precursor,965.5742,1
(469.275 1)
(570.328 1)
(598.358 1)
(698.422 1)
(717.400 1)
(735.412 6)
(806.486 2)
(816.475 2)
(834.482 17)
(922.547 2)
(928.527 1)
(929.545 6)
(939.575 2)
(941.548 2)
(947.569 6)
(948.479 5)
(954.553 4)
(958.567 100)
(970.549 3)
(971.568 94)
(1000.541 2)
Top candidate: VPAKTTHVL 90%
Modified residues: none
Share of listed intensity explained: 15%
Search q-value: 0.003
Source protein: MICOS complex subunit MIC27 (APOOL, Q6UXV4)
Protein positions: 209-217
Species: Homo sapiens
What each peak is:
469.275,y4
570.328,y5
598.358,b6
698.422,y6
717.400,b7-H2O
735.412,b7
806.486,a8
816.475,b8-H2O
834.482,b8
947.569,precursor-H2O

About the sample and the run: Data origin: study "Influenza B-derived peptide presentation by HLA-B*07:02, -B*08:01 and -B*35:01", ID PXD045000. The sample material stems from Homo sapiens. Conditions of this sample: strain: C1R.B*07:02; material: B-lymphoblastoid cells; genotype: transfected with HLA-B*07:02; treatment: uninfected; extract: HLA class I peptides immunopurified with W6/32 antibody; fraction: pool 9. Which protease was used? None; the peptides were measured undigested. MS/MS acquired on Q Exactive.